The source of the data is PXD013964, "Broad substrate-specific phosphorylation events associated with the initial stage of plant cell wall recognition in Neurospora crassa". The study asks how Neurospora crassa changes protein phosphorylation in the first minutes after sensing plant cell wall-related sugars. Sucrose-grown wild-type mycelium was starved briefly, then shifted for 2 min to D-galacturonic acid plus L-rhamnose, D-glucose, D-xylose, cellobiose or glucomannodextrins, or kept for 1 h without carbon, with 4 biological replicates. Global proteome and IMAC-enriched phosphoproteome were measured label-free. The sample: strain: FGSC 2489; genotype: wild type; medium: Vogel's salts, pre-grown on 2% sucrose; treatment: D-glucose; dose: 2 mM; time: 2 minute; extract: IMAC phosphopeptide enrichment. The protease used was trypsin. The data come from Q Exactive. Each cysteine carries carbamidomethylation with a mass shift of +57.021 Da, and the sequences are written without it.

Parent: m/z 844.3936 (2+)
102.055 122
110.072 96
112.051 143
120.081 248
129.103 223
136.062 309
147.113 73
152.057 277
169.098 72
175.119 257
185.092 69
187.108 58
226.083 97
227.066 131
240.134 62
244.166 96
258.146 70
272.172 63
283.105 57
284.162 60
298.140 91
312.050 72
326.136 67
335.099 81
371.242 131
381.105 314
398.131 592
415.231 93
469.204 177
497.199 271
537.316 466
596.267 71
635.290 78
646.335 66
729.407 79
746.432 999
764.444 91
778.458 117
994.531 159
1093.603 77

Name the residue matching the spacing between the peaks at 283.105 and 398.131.
The gap equals 115.026 and corresponds to aspartate (D), which has a residue mass of 115.027.

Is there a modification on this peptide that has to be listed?
The answer is yes: cyclisation to pyroglutamate on the N-terminus and phosphorylation on S13.

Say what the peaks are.
175.12: y1, 371.24: y3, 635.29: y5, 226.08: b2, 283.11: b3, 398.13: b4, 497.20: b5, 596.27: b6, 537.32: y5-H3PO4, 778.46: y8-H3PO4, 994.53: y10-H3PO4, 1093.60: y11-H3PO4, 381.11: b4-NH3, 469.20: a5, 169.10: int(VS-H2O), 187.11: int(VS), 102.06: imm. E

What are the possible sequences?
(-17.03)-QNGDVVSEGALPS(+79.97)PVR, fairly high, 90%

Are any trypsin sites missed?
No missed sites.

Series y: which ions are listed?
y1, y3 and y5.

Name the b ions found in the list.
b2, b3, b4, b5 and b6.